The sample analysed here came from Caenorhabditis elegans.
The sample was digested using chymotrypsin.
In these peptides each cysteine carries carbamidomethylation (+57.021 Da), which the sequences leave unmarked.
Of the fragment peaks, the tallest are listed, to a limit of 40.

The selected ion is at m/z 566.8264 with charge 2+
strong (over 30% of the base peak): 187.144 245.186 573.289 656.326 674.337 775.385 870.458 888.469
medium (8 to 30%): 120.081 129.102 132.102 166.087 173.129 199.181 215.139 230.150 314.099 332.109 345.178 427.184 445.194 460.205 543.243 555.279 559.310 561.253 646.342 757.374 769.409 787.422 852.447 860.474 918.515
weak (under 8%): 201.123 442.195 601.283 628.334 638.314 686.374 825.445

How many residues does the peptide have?
Peptide length = 10 residues.

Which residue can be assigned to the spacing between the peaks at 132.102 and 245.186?
It works out to 113.084, which fits leucine or isoleucine (L/I) (residue mass 113.084).

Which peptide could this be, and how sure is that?
1. TITKDDTLLL (prob. 99%)

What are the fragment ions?
| m/z | ion |
|---|---|
| 187.14 | a2 |
| 674.34 | b6 |
| 245.19 | y2 |
| 888.47 | b8 |
| 775.39 | b7 |
| 656.33 | b6-18 |
| 870.46 | b8-18 |
| 132.10 | y1 |
| 757.37 | b7-18 |
| 215.14 | b2 |
| 445.19 | internal DDTL |
| 460.21 | internal TKDD |
| 646.34 | a6 |
| 230.15 | internal TK |
| 860.47 | a8 |
| 332.11 | internal DDT |
| 559.31 | b5 |
| 918.52 | y8 |
| 314.10 | internal DDT-18 |
| 345.18 | internal TKD |